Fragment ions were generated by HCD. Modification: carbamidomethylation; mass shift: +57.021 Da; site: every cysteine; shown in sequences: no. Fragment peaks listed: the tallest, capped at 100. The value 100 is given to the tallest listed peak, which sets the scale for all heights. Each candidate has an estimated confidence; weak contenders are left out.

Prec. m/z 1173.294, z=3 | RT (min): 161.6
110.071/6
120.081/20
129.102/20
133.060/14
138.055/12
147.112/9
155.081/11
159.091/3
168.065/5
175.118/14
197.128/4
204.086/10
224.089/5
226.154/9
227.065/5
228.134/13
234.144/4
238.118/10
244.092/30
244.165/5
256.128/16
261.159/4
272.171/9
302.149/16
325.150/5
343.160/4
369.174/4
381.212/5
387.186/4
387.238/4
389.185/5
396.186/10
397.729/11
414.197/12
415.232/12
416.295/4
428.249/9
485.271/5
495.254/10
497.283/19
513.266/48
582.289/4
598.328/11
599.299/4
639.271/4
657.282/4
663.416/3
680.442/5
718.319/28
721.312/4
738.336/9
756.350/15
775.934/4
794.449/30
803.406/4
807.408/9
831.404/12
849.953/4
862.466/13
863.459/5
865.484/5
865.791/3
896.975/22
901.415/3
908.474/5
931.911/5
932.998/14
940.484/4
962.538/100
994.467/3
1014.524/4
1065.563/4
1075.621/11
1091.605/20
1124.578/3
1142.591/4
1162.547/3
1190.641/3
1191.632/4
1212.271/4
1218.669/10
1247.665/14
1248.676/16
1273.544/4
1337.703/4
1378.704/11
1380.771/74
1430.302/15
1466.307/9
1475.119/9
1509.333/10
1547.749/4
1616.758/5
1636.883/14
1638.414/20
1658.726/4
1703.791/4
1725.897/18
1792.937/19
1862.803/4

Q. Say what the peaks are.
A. 175.118: y1 +R | 272.171: y2 +P | 497.283: y4 +PQ | 598.328: y5 +T | 794.449: y7 +PV | 397.729: y7^2+ | 865.484: y8 +A | 962.538: y9 +P | 1075.621: y10 +L | 1190.641: y11 +D | 1247.665: y12 +G | 1378.704: y13 +M | 1792.937: y17 | 896.975: y17^2+ | 302.149: b3 +MLG | 389.185: b4 +S | 1337.703: b14 | 1725.897: b17 +QFL | 863.459: b17^2+ | 940.484: b19^2+ +PG | 343.160: GSPT internal | 415.232: FLPG internal | 120.081: immonium F | 1248.676: y12 13C

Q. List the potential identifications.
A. MLGSPTSPKPGVNAQFLPGFLMGDLPAPVTPQPR 90%

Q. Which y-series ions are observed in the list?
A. y1, y2, y4, y5, y7, y8, y9, y10, y11, y12, y13 and y17.

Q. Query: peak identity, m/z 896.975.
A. m/z 896.975 corresponds to y17^2+, i.e. the last 17 residues (PGFLMGDLPAPVTPQPR), charge 2+.

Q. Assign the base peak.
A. The peak at m/z 962.538 is y9: the last 9 residues (PAPVTPQPR), charge 1+.